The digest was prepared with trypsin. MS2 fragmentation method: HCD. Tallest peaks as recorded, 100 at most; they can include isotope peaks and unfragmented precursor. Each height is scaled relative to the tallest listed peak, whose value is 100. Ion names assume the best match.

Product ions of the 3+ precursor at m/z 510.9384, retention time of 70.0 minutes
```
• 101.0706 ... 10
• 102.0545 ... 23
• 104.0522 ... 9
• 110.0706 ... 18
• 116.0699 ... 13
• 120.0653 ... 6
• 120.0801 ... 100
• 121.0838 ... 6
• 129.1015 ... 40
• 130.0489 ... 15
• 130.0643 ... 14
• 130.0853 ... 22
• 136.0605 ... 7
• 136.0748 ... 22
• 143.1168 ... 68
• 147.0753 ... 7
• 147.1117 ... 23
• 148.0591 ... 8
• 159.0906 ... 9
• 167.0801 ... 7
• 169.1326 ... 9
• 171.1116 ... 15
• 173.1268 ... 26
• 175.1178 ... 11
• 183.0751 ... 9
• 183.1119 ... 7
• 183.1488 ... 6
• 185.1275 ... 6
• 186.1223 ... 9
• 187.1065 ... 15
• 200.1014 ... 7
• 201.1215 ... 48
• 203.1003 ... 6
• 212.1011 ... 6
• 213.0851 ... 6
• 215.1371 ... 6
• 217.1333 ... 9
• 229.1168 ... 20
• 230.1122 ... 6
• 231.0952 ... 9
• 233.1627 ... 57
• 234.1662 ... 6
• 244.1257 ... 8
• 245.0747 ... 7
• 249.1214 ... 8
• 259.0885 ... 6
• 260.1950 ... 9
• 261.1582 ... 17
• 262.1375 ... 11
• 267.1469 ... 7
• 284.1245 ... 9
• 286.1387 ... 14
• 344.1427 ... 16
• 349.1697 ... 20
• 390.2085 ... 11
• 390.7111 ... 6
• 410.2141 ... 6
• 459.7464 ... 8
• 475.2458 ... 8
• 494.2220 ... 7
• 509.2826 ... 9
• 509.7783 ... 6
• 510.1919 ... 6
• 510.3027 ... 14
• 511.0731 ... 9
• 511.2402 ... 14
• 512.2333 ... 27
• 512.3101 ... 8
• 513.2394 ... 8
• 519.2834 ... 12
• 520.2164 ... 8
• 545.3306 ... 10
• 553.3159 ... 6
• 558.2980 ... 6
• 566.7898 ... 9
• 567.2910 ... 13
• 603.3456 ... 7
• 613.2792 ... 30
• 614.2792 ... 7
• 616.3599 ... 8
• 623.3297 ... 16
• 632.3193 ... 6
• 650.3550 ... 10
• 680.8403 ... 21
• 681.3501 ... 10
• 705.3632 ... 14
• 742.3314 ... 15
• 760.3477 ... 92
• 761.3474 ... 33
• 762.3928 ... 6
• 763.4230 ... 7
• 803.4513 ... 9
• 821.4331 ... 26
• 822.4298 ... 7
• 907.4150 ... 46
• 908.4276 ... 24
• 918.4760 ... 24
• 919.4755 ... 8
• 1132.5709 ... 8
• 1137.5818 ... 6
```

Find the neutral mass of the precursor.
1529.793 Da; that is (m/z − 1.00728) times 3.

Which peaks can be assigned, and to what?
147.1117 (y1) | 475.2458 (y4) | 603.3456 (y5) | 803.4513 (y7) | 918.4760 (y8) | 459.7464 (y8^2) | 509.2826 (y9^2) | 1132.5709 (y10) | 566.7898 (y10^2) | 623.3297 (y11^2) | 680.8403 (y12^2) | 171.1116 (b2) | 286.1387 (b3) | 129.1015 (y1-H2O) | 130.0853 (y1-NH3) | 201.1215 (y2-NH3) | 143.1168 (a2) | 344.1427 (internal DLD) | 101.0706 (immonium Q) | 102.0545 (immonium E) | 567.2910 (y10^2+i) | 919.4755 (y8+i)

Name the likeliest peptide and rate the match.
GLDLDVDSLKEQAK
ID confidence: 0.99
Other contenders: none in contention

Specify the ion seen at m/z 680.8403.
For m/z 680.8403, the assignment is y12^2: the last 12 residues (DLDVDSLKEQAK), charge 2+.

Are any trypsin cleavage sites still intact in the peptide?
n = 1; after K10.

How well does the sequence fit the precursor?
The error is -0.2 ppm relative to the theoretical m/z of 510.9385.

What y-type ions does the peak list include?
y1, y4, y5, y7, y8, y9, y10, y11 and y12.